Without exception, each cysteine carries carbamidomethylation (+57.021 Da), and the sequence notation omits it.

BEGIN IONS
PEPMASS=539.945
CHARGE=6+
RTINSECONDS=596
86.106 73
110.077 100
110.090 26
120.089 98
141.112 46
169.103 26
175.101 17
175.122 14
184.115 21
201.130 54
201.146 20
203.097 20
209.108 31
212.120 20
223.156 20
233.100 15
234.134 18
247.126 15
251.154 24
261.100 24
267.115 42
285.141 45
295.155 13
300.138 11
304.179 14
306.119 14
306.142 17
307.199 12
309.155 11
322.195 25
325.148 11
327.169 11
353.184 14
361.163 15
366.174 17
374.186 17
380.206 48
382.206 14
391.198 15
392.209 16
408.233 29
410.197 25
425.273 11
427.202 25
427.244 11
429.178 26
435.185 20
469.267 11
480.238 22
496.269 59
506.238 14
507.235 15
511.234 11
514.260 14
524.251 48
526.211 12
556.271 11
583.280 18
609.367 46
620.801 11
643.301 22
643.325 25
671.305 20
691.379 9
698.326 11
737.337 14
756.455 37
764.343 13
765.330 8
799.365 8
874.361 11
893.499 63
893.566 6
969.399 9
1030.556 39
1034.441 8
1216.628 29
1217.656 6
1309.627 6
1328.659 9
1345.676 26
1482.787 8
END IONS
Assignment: DLPPNTNFAGAIPAMEIHEWHHFLAHLR
Certainty: toss-up, 60%
Other candidates: other - toss-up, 40%
Measured neutral mass: 3233.626 Da
Ions assigned: y1 175.122; y3-NH3 408.233; y5 609.367; y6 756.455; y7 893.499; y8 1030.556; y9 1216.628; y10-NH3 1328.659; y10 1345.676

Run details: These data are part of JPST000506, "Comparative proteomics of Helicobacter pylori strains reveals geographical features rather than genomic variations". Sample details: organism: Helicobacter pylori. Cleaved with trypsin.